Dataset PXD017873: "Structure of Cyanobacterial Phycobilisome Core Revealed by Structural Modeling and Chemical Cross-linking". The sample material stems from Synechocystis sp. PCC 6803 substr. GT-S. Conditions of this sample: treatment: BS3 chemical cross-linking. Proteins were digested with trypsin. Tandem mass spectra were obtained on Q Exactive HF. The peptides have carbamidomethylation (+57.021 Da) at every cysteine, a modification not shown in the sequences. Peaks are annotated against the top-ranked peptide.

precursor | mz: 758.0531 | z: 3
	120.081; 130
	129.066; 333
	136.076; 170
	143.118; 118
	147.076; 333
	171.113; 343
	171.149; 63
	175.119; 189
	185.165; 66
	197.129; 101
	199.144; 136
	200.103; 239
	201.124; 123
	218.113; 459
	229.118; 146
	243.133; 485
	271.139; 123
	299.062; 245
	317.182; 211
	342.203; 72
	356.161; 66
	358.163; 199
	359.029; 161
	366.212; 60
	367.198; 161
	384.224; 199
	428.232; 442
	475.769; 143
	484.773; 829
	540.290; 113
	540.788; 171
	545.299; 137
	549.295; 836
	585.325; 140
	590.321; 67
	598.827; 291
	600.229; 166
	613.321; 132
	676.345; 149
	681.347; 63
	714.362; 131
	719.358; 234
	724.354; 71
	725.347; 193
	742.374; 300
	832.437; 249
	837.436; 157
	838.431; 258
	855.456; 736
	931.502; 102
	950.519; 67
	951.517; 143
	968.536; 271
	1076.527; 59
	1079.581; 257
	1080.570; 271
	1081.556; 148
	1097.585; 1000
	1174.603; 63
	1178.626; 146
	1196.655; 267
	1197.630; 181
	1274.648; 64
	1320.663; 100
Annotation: 719.358 -> y7, 832.437 -> y8, 931.502 -> y9, 1274.648 -> y13, 356.161 -> b3, 600.229 -> b5
Peptide: [Gln->pyro-Glu]-QMLEDIATLTGGQVISEDAGLK - 90%
Modifications: cyclisation to pyroglutamate on the N-terminus
Theoretical neutral mass: 2271.1304 Da
Bond coverage: 6 of 21
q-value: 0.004